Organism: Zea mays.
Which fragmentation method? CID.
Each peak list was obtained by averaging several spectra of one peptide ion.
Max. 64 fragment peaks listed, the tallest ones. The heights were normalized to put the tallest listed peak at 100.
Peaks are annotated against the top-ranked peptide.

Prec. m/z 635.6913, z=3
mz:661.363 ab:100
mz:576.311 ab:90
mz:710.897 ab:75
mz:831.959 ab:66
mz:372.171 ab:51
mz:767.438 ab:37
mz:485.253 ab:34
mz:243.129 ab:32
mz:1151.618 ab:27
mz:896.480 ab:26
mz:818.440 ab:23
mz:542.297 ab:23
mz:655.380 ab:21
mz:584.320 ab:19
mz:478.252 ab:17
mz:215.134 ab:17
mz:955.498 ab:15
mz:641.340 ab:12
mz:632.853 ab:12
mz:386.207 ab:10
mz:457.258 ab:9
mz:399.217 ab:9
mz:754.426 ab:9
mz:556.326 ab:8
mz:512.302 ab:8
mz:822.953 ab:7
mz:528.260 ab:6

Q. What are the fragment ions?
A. y4 386.207, y6 +GV 542.297, y7 +I 655.380, y8 +Y 818.440, y9 +H 955.498, y9(2+) 478.252, y11 +PV 1151.618, y11(2+) 576.311, y12(2+) +I 632.853, y13(2+) +G 661.363, y15(2+) +LV 767.438, y16(2+) +E 831.959, y17(2+) +E 896.480, b2 +IE 243.129, b3 +E 372.171, b4 +L 485.253, b5 +V 584.320, b6 +G 641.340, b7 +I 754.426, y16-H2O(2+) 822.953, a2 215.134, a4 457.258, a5 556.326, int. ELVG 399.217

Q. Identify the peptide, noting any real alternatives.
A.
* IEELVGIPVHYIGVGPGR: almost certain, 99%

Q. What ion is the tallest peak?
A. m/z: 661.363 | Ion: y13(2+) | Description: the last 13 residues (GIPVHYIGVGPGR), charge 2+

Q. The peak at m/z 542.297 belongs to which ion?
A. m/z 542.297: y6, the last 6 residues (GVGPGR), charge 1+.

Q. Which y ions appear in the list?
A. y4, y6, y7, y8, y9, y11, y12, y13, y15, y16 and y17.

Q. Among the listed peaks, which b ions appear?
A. b2, b3, b4, b5, b6 and b7.